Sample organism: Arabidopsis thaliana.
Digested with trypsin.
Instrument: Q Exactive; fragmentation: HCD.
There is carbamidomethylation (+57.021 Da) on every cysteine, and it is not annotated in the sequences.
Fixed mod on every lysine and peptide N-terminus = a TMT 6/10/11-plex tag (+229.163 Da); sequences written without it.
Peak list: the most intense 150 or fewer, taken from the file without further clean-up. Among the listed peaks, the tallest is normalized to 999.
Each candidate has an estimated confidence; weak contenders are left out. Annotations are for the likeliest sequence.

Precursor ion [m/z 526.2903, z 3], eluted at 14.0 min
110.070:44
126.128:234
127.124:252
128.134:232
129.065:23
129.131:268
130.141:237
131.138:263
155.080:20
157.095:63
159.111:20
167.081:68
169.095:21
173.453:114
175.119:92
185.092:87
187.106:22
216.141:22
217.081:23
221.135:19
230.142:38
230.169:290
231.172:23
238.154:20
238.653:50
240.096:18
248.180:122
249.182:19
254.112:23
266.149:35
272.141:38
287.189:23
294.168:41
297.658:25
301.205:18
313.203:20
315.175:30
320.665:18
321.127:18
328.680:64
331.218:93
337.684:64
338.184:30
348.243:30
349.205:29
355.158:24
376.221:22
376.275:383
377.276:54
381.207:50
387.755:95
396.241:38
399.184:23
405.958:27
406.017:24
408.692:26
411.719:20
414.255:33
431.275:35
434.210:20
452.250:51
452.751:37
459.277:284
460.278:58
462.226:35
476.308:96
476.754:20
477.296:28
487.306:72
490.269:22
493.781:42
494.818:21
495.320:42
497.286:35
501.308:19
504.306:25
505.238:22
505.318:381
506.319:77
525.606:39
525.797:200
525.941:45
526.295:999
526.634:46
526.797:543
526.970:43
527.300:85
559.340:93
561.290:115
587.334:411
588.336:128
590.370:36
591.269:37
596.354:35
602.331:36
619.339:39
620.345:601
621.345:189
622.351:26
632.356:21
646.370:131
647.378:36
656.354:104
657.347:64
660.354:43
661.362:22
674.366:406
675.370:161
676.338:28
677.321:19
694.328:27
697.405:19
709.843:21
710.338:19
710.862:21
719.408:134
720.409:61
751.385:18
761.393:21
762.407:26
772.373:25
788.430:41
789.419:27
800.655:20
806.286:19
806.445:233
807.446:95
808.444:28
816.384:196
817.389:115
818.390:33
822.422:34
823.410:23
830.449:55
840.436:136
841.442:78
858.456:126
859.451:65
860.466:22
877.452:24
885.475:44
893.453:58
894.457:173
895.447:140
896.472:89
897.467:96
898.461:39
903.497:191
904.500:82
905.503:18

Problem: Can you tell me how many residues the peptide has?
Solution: Its length is 10 residues.

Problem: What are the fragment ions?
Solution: 376.28 [y1 +K], 505.32 [y2 +E], 620.35 [y3 +D], 719.41 [y4 +V], 806.45 [y5 +S], 903.50 [y6 +P], 452.25 [y6^2+], 331.22 [b1 +T], 459.28 [b2 +Q], 587.33 [b3 +Q], 674.37 [b4 +S], 858.46 [b6 +PS], 487.31 [y2-18], 602.33 [y3-18], 788.43 [y5-18], 789.42 [y5-17], 656.35 [b4-18], 840.44 [b6-18], 559.34 [a3], 646.37 [a4], 157.10 [int(SP-28)], 159.11 [int(SV-28)], 167.08 [int(SP-18)], 169.10 [int(SV-18)], 185.09 [int(SP)], 187.11 [int(SV)], 399.18 [int(PSVD)], 230.17 [intact tag], 126.13 [reporter], 127.12 [reporter], 128.13 [reporter], 129.13 [reporter], 130.14 [reporter], 131.14 [reporter], 231.17 [intact tag 13C], 377.28 [y1 13C], 452.75 [y6^2+ 13C], 460.28 [b2 13C], 506.32 [y2 13C], 588.34 [b3 13C], 621.35 [y3 13C], 622.35 [y3 13C2], 647.38 [a4 13C], 675.37 [b4 13C], 720.41 [y4 13C], 807.45 [y5 13C], 808.44 [y5 13C2], 841.44 [b6-18 13C], 904.50 [y6 13C], 905.50 [y6 13C2]

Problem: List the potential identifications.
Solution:
- TQQSPSVDEK (0.99)

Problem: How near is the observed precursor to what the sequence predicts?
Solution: Using the theoretical m/z of 526.2909, one obtains an error of -1.2 ppm.